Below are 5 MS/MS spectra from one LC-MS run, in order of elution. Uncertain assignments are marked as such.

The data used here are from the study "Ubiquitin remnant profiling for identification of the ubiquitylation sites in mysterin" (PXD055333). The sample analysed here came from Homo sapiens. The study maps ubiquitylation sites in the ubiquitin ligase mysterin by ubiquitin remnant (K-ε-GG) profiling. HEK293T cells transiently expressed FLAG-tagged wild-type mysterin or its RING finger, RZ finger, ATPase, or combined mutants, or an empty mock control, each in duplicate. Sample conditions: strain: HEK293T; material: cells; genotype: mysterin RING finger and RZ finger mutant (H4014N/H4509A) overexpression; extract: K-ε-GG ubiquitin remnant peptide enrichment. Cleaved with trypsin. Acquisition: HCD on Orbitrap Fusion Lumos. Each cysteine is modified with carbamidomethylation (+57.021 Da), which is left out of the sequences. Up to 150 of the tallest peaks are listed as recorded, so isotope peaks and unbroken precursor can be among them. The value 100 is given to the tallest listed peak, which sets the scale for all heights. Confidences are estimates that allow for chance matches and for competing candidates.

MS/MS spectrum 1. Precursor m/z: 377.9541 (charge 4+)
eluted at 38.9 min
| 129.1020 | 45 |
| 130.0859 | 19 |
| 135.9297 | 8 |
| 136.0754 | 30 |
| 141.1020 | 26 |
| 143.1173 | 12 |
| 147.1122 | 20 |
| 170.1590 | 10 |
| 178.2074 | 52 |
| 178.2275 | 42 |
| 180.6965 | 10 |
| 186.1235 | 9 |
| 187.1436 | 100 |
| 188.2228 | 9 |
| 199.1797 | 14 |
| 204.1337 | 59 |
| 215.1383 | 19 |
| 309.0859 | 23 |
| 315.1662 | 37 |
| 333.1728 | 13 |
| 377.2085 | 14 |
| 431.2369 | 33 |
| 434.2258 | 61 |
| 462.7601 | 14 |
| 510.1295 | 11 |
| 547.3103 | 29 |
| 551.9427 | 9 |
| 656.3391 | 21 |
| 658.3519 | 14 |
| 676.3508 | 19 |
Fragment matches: none made
Ranking: no peptide assigned
Measured neutral mass: 1507.787 Da

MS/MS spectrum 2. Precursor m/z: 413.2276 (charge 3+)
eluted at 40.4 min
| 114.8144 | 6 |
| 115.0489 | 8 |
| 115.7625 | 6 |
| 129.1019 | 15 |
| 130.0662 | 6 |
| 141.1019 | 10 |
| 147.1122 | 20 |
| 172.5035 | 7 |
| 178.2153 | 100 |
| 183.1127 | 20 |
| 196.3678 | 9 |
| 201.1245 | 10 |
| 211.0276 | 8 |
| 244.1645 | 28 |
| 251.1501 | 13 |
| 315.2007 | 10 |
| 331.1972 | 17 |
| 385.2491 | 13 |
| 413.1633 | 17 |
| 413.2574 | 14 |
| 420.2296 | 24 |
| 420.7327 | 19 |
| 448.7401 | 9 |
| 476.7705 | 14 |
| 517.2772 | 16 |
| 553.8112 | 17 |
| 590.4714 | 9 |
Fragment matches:
147.11 → y1
244.16 → y2
331.20 → y3
517.28 → y4
448.74 → y6(2+)
129.10 → y1-H2O
201.12 → a2
Ranking:
* EVLHK[GG]WSPK - 95%
Elemental formula: C57H88N16O15; Precursor mass error: -0.4 ppm; Explained intensity: 26%; Measured neutral mass: 1236.661 Da

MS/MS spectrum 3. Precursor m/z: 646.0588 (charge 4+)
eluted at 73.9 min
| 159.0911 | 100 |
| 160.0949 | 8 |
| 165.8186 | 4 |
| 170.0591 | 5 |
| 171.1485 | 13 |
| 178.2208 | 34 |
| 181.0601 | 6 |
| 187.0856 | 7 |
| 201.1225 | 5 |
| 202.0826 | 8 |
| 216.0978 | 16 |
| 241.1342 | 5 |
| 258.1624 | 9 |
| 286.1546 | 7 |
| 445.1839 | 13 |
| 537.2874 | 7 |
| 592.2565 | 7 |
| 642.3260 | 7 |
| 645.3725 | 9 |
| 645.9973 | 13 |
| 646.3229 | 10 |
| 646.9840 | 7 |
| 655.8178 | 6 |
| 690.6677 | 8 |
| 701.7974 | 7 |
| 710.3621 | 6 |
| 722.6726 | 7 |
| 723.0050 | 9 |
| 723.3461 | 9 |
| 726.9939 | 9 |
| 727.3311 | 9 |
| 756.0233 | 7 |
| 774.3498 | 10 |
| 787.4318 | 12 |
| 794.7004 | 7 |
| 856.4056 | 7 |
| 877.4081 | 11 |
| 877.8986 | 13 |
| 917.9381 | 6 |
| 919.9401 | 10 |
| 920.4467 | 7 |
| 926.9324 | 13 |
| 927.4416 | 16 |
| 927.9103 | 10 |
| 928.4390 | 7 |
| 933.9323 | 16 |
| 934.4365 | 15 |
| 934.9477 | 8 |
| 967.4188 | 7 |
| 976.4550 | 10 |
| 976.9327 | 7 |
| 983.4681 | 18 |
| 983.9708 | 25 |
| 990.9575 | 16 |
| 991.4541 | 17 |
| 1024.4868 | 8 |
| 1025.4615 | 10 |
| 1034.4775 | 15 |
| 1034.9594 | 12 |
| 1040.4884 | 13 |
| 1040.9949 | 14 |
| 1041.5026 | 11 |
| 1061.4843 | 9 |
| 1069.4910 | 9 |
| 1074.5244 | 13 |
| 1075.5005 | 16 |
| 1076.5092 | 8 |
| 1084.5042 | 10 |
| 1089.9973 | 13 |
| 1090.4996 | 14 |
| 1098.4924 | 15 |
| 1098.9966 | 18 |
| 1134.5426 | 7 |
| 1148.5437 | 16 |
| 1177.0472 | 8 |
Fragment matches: none made
Ranking: none found
Measured neutral mass: 2580.206 Da

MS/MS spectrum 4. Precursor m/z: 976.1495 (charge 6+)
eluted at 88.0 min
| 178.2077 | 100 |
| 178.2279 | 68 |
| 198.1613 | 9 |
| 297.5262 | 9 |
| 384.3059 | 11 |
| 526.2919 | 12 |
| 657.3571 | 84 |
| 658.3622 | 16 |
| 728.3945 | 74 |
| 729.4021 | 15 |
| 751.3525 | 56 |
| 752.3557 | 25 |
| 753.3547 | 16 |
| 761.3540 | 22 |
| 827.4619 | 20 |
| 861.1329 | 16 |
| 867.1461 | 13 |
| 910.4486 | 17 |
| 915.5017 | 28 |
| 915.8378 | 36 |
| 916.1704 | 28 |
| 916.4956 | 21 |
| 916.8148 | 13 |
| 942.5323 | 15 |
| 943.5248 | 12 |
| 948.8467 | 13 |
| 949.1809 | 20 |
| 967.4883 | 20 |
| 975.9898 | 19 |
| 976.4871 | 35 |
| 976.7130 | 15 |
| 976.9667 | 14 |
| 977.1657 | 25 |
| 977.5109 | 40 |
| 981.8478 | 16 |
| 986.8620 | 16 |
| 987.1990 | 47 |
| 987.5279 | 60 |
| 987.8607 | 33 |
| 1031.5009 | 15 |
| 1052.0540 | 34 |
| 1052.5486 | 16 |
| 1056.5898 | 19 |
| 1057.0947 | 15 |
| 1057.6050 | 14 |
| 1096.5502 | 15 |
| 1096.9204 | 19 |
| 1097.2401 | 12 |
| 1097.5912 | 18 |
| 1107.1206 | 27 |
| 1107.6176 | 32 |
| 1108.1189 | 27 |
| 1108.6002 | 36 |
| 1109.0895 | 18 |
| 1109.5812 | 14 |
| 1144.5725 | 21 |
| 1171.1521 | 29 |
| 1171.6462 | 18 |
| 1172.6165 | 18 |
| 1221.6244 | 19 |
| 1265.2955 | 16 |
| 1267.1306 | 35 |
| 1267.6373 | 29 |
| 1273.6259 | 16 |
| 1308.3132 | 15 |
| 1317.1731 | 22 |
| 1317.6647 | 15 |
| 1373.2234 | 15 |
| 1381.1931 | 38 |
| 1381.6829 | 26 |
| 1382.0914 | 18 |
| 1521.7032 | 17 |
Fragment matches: none made
Ranking: unidentified
Measured neutral mass: 5850.853 Da

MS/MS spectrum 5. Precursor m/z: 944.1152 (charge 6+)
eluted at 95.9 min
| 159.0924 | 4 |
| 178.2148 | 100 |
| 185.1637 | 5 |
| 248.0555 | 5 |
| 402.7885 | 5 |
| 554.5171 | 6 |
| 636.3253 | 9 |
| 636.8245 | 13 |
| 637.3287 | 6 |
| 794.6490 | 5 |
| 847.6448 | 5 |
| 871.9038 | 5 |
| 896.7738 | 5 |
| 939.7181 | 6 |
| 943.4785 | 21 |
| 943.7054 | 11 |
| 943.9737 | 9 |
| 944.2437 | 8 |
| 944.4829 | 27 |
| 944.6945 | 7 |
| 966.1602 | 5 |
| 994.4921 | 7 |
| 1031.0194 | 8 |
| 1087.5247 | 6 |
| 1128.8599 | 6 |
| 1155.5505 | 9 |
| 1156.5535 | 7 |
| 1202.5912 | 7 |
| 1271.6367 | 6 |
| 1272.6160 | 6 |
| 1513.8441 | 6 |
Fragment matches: none made
Ranking: no confident match
Measured neutral mass: 5658.648 Da